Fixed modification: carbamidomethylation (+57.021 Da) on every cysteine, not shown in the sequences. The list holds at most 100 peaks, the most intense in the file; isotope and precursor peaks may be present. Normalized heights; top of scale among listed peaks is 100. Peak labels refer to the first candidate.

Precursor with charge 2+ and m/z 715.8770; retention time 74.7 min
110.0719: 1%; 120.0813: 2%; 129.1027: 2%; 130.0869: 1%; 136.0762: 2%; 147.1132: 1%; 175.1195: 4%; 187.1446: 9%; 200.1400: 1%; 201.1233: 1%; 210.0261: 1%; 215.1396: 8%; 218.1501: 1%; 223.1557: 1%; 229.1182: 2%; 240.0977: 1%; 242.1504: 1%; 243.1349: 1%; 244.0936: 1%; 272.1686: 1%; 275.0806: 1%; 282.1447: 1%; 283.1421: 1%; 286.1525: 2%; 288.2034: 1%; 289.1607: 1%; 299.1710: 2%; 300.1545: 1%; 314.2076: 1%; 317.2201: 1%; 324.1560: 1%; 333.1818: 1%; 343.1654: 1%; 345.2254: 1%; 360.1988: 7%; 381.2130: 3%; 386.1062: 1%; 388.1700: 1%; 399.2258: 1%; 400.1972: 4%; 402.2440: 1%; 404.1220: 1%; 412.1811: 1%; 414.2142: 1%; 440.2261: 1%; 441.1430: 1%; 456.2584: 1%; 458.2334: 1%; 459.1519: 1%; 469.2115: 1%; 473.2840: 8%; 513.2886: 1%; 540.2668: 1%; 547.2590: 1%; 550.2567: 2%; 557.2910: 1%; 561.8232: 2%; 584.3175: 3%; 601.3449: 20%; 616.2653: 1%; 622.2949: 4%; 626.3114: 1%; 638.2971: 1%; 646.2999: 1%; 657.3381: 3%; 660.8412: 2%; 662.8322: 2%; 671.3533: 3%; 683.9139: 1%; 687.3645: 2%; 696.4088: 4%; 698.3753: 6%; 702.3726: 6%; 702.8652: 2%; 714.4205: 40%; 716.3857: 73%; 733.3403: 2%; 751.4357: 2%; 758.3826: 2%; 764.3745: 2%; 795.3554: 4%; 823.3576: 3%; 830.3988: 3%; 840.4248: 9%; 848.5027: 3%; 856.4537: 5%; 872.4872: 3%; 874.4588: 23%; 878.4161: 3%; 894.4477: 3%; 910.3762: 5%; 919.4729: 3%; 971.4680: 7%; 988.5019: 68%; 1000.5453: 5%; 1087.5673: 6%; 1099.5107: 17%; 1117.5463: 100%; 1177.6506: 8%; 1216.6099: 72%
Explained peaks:
175.12,y1 +R
360.20,y3 +GQ
473.28,y4 +L
601.34,y5 +Q
874.46,y7 +CI
988.50,y8 +N
1117.55,y9 +E
1216.61,y10 +V
215.14,b2 +TL
314.21,b3 +V
557.29,b5 +EN
286.15,y2-17
456.26,y4-17
584.32,y5-17
971.47,y8-17
540.27,b5-17
187.14,a2
201.12,VE-28 internal
229.12,VE internal
242.15,IQ internal
244.09,EN internal
275.08,NC internal
299.17,QLG internal
404.12,ENC internal
Best candidate: TLVENCIQLGQR
Confidence: 0.99
Not ruled out: none
Modified residues: only the fixed ones; Monoisotopic mass: 1429.7347 Da; Mass error: +3.3 ppm; Intensity explained: 54%; Backbone bonds with an ion: 8 of 11; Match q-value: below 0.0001; Order not fixed by the main ion series: T1-L2, C6-I7, G10-Q11

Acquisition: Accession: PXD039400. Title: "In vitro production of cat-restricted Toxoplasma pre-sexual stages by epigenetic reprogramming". Organisms in this study: Homo sapiens and Toxoplasma gondii RH. Sample details: strain: RH AP2XII-1 mAID / AP2XI-2 mAID; material: infected human foreskin fibroblast cells; genotype: AP2XII-1 and AP2XI-2 conditional double knockdown (auxin-inducible degron); treatment: indole-3-acetic acid (AP2 depletion); time: 48 h; medium: DMEM with 10% fetal bovine serum. The peptides result from digestion with trypsin. Instrument of acquisition: Q Exactive HF.